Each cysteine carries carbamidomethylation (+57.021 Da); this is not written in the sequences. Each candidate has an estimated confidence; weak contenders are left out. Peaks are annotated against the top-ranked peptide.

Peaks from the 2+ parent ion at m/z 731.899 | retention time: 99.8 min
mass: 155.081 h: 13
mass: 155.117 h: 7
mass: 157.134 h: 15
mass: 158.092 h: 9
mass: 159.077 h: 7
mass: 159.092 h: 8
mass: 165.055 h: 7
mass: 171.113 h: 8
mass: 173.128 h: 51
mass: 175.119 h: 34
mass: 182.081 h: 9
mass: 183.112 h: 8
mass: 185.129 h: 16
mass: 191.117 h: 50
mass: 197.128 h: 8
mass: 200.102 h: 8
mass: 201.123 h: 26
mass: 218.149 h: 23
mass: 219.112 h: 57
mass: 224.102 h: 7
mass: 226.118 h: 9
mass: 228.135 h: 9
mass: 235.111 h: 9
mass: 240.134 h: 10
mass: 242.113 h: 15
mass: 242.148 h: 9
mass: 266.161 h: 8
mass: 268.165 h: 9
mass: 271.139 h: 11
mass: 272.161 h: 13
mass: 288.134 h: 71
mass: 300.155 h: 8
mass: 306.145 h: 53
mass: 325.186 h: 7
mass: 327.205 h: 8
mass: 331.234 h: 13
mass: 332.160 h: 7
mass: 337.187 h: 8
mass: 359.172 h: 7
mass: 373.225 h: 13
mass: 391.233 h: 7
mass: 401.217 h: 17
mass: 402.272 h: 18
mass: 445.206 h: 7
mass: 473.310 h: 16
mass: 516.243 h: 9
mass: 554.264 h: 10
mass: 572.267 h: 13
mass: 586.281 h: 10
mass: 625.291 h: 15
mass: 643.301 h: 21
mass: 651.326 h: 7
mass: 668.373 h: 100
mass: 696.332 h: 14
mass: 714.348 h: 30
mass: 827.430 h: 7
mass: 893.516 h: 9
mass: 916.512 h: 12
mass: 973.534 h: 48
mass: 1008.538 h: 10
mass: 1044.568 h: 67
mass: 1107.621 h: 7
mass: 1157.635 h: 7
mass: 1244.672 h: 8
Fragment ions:
mz,ion
157.134,internal-IA-CO
185.129,internal-IA
191.117,a2
201.123,y2-NH3
218.149,y2
219.112,b2
242.148,internal-IAG
272.161,internal-SIA
288.134,b3-H2O
306.145,b3
327.205,internal-AAIA
331.234,y3
401.217,b4-H2O
402.272,y4
473.310,y5
916.512,y10
973.534,y11
1044.568,y12
1157.635,y13
1244.672,y14
Interpretation: AFSIAGGGDTLAAIAK
Match confidence: 0.99
Chemical formula: C65H107N17O21
Theoretical neutral mass: 1461.7827 Da
Precursor neutral mass: 1461.783 Da

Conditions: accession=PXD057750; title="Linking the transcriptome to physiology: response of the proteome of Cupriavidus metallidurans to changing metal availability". The analysed material came from Cupriavidus metallidurans CH34. Conditions of this sample: medium: Tris-buffered mineral salt medium with sodium gluconate. Proteolysis was carried out with trypsin. Instrument: Orbitrap Exploris 480, HCD.